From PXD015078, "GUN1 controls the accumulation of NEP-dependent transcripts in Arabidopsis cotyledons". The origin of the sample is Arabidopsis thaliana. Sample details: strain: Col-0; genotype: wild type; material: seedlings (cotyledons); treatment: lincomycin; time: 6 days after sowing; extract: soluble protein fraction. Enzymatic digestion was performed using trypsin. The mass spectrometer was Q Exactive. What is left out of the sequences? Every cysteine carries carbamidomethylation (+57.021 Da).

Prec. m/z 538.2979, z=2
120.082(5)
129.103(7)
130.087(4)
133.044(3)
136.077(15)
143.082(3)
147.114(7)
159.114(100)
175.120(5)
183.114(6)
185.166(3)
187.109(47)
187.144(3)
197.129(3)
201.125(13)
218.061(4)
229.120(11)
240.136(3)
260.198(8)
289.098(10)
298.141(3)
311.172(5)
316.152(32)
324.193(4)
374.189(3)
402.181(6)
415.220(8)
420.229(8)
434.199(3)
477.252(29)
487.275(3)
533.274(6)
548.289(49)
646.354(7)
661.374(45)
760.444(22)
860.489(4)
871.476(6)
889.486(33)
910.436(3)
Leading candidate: SVEVIAGCLK [99%]
PTMs: only the fixed ones
Calculated mass: 1074.5743 Da
Mass error: +6.4 ppm
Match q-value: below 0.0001
Neutral mass: 1074.581 Da
Identified fragments: y1-H2O (129.103) | y1-NH3 (130.087) | Imm-C(cam) (133.044) | y1 (147.114) | a2 (159.114) | b2 (187.109) | int(VE-CO) (201.125) | int(GC) (218.061) | int(VE) (229.120) | y2 (260.198) | int(AGC) (289.098) | b3-H2O (298.141) | b3 (316.152) | int(IAGC) (402.181) | b4 (415.220) | y3 (420.229) | y4 (477.252) | y5 (548.289) | y6 (661.374) | y7 (760.444) | y8-H2O (871.476) | y8 (889.486)